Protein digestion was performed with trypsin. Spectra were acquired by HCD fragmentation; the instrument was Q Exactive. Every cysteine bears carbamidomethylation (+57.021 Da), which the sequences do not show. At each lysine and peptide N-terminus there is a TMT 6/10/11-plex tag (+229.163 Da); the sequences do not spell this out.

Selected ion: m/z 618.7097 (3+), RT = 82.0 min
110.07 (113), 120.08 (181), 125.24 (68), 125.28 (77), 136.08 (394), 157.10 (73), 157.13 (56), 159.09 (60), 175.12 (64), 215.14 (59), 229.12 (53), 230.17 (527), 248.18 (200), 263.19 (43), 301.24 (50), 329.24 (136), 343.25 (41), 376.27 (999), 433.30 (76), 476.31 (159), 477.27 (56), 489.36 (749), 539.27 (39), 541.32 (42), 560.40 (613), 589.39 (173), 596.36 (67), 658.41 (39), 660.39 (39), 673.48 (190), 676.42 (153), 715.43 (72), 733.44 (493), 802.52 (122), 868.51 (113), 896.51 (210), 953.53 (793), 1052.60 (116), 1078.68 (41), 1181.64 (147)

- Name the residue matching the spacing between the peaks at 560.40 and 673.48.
  They sit 113.08 apart, and that matches leucine or isoleucine (L/I) (residue mass 113.08).

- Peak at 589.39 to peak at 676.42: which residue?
  Observed 87.03, residue mass 87.03, matched to serine (S).

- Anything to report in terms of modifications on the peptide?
  No, nothing to report.

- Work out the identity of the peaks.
  120.08 imm F | 136.08 imm Y | 157.10 int(GV) | 229.12 int(VE) | 230.17 intact tag | 301.24 a1+ | 329.24 b1+ | 376.27 y1+ | 476.31 b2+ | 489.36 y2+ | 560.40 y3+ | 589.39 b3+ | 658.41 b4-H2O+ | 673.48 y4+ | 676.42 b4+ | 715.43 b5-H2O+ | 733.44 b5+ | 802.52 y5+ | 868.51 a6+ | 896.51 b6+ | 953.53 b7+ | 1052.60 b8+ | 1181.64 b9+

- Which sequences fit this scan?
  VFLSGYGVELAIK [99%]